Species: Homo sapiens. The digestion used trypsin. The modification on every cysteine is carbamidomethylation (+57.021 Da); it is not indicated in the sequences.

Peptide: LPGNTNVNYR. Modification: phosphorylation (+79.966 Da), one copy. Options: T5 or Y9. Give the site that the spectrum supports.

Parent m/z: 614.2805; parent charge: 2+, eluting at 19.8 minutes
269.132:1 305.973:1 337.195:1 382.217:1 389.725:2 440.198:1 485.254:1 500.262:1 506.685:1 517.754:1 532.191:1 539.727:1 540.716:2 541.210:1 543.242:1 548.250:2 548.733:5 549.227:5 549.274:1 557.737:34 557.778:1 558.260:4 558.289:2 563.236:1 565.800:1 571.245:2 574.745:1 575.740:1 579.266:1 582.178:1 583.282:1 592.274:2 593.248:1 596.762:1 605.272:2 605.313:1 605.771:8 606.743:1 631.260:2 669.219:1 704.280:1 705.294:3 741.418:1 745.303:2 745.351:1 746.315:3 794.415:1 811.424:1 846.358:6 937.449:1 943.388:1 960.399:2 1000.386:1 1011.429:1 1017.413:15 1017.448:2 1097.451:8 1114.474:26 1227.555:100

Y9 fits y3 at 532.191, y4 at 631.260 and y5 at 745.303; the alternative, T5, fails to. The peptide is LPGNTNVNY[Phospho]R; the site is Y9.

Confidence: 99%
Ions assigned: 532.191 y3, 548.733 y9-H2O++, 549.227 y9-NH3++, 557.737 y9++, 583.282 int PGNTNV, 605.272 parent-H2O++, 605.771 parent-NH3++, 631.260 y4, 745.303 y5, 846.358 y6, 960.399 y7, 1000.386 y8-NH3, 1017.413 y8, 1097.451 y9-NH3, 1114.474 y9, 1227.555 parent